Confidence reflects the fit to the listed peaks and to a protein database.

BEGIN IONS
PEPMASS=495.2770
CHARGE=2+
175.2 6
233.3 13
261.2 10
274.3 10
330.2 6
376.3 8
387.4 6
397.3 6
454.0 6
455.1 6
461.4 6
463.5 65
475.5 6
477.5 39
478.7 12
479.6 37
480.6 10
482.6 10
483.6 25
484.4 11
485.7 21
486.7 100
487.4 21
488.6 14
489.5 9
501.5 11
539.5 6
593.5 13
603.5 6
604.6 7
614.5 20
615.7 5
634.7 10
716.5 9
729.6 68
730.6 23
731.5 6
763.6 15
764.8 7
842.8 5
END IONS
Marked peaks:
175.2 → y1+
233.3 → a2+
261.2 → b2+
274.3 → y2+
376.3 → b3+
387.4 → y3+
461.4 → a4+
486.7 → precursor-H2O++
501.5 → y4+
603.5 → b5+
614.5 → y5+
615.7 → y5+ iso1
716.5 → b6+
729.6 → y6+
730.6 → y6+ iso1
842.8 → y7+
ID: M(ox)LDINLVR
ID confidence: 99%
Could also be: none
Mods: oxidation on M1
Chemical formula: C42H76N12O13S
Calculated monoisotopic mass: 988.5376 Da
Precursor mass error: +1.9 ppm
Share of listed intensity explained: 46%
Bonds covered: 7 of 7
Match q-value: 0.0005
Measured neutral mass: 988.539 Da
Order not shown by the fragments: none

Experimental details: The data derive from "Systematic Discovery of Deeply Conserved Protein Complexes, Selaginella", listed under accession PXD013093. Species sampled: Selaginella moellendorffii. Conditions of this sample: run type: fraction series; material: green tissue; extract: native protein extract, size exclusion chromatography; fraction: SEC fraction 23. The peptides result from digestion with trypsin. Instrument = Orbitrap Fusion Lumos. Fragments were measured at unit resolution, so match them within 0.5 m/z.